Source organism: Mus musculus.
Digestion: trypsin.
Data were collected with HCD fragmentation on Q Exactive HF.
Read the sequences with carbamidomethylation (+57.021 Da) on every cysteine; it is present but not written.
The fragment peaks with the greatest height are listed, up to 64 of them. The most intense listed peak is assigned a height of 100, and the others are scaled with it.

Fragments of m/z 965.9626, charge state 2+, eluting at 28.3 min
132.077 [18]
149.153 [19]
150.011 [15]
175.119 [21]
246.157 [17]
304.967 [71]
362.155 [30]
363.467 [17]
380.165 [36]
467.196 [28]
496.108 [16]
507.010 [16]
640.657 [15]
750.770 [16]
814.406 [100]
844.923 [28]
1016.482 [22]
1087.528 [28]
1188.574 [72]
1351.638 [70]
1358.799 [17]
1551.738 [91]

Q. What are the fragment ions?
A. 175.119 = y1, 362.155 = b3-H2O, 380.165 = b3, 467.196 = b4, 814.406 = y8, 844.923 = y16++, 1016.482 = b9, 1087.528 = y11, 1188.574 = y12, 1351.638 = y13, 1551.738 = y15

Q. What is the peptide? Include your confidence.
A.
1. NQHSLYTATTPPSSSPSR: secure

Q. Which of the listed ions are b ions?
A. b3, b4 and b9.

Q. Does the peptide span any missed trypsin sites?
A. Count: 0.

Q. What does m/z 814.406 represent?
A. The peak at m/z 814.406 is the ion y8, which here means the last 8 residues (PPSSSPSR), charge 1+.

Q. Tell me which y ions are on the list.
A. y1, y8, y11, y12, y13, y15 and y16.